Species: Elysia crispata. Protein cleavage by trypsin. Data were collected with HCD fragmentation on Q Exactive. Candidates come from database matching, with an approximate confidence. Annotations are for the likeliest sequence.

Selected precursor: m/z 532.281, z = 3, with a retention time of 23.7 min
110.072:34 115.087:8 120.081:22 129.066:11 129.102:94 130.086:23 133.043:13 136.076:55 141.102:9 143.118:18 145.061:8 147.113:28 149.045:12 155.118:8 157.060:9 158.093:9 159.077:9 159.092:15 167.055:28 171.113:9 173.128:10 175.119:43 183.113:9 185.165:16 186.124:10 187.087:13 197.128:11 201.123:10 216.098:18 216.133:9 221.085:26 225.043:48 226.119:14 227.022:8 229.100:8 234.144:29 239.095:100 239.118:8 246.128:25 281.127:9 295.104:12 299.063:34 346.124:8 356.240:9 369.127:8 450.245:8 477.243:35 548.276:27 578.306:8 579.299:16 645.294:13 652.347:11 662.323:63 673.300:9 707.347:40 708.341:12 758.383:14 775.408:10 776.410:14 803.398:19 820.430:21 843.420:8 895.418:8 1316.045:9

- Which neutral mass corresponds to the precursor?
  The calculation (m/z − 1.00728) × 3 returns 1593.821 Da.

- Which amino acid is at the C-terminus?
  Arginine [R].

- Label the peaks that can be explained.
  175.12,y1 +R
477.24,y4 +SQS
548.28,y5 +A
662.32,y6 +N
775.41,y7 +L
450.25,b4
578.31,b5 +Q
707.35,b6 +E
820.43,b7 +L
158.09,y1-NH3
645.29,y6-NH3
758.38,y7-NH3
803.40,b7-NH3
110.07,immonium H

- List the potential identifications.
  LQHAQELLNASQSR (prob. 99%)

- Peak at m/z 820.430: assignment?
  Ion: b7. m/z: 820.430. Corresponds to the first 7 residues (LQHAQEL), charge 1+.